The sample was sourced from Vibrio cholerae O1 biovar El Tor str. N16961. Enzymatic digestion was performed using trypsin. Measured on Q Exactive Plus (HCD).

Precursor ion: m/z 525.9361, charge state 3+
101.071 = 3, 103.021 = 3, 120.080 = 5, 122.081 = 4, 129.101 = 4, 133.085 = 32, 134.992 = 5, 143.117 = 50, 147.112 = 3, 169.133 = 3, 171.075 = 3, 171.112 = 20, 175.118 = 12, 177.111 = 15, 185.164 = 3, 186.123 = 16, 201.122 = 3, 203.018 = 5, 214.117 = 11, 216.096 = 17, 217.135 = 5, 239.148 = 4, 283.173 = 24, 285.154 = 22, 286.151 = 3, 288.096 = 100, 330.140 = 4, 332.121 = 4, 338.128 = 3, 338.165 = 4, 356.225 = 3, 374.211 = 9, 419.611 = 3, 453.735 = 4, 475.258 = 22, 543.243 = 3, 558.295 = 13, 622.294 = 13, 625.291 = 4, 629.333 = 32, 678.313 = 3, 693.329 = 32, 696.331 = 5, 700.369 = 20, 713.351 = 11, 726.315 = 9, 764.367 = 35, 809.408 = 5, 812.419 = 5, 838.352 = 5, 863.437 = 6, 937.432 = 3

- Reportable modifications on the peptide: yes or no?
  Yes, namely oxidation on M11.

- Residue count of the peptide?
  It has 15 residues.

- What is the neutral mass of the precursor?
  From (m/z − 1.00728) × 3 we get 1574.786 Da.

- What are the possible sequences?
  AVNVNTNVAAM[Oxidation]TAQR (very strong)

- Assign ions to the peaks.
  {"y(1) +R": 175.118, "y(3) +AQ": 374.211, "y(4) +T": 475.258, "y(5) +M[Oxidation]": 622.294, "y(6) +A": 693.329, "y(7) +A": 764.367, "y(8) +V": 863.437, "b(2) +AV": 171.112, "b(3) +N": 285.154, "b(7)": 713.351, "b(8) +V": 812.419, "y(2)-NH3": 286.151, "y(5)-CH4SO": 558.295, "y(6)-CH4SO": 629.333, "y(6)-H2O 2+": 338.165, "y(7)-CH4SO": 700.369, "b(7)-NH3": 696.331, "a(2)": 143.117, "int(NTN)": 330.140, "imm Q": 101.071}